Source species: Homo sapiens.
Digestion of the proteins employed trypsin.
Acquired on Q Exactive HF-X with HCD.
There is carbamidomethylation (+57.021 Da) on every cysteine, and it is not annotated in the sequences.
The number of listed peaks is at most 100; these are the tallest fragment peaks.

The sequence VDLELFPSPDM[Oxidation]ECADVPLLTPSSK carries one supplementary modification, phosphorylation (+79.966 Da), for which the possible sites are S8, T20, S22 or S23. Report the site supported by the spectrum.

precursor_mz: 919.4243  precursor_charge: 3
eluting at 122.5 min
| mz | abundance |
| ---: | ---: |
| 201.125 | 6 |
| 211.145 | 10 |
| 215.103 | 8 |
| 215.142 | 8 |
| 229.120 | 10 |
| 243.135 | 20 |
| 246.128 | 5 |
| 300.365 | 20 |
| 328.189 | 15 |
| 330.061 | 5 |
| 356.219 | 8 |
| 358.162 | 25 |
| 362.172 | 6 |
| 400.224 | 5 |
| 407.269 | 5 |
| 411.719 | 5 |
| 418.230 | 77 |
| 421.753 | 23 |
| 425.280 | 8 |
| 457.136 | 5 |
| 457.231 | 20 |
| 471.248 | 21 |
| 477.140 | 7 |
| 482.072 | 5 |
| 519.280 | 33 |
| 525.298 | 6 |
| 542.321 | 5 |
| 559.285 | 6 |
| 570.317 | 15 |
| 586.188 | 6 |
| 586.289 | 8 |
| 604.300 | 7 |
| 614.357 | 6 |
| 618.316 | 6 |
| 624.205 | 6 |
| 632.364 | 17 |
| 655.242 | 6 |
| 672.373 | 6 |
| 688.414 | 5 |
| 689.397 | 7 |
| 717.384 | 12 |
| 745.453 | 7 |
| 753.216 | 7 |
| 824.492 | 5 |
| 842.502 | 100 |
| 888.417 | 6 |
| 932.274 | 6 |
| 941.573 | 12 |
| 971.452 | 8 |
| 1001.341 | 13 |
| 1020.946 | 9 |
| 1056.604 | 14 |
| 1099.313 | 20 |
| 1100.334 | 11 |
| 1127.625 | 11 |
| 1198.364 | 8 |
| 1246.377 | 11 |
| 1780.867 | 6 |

The ion evidence from y8(2+) at 421.753, y5 at 519.280 and y8 at 842.502 matches a modified S8 and not a modification on T20. When tested against y4 at 418.230, y5 at 519.280 and y8 at 842.502, the placement at S8 holds and the placement at S22 does not. Take y4 at 418.230, y5 at 519.280 and y8 at 842.502: this evidence fits S8 and not S23. The peptide is VDLELFPS[Phospho]PDM[Oxidation]ECADVPLLTPSSK, with the modification on S8.

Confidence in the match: very high, 99%
Peak assignments: {"418.230": "y4", "519.280": "y5", "632.364": "y6", "745.453": "y7", "842.502": "y8", "421.753": "y8(2+)", "941.573": "y9", "1056.604": "y10", "1127.625": "y11", "888.417": "y16(2+)", "215.103": "b2", "328.189": "b3", "457.231": "b4", "570.317": "b5", "717.384": "b6", "400.224": "y4-18", "614.357": "y6-18", "824.492": "y8-18", "971.452": "y18-98(2+)", "542.321": "a5", "201.125": "internal DL-28", "211.145": "internal PL", "215.142": "internal LT", "229.120": "internal DL", "243.135": "internal LE", "356.219": "internal LEL", "358.162": "internal DLE", "425.280": "internal PLLT", "471.248": "internal DLEL", "477.140": "internal PS[Phospho]PD", "753.216": "internal PS[Phospho]PDM[Oxidation]E"}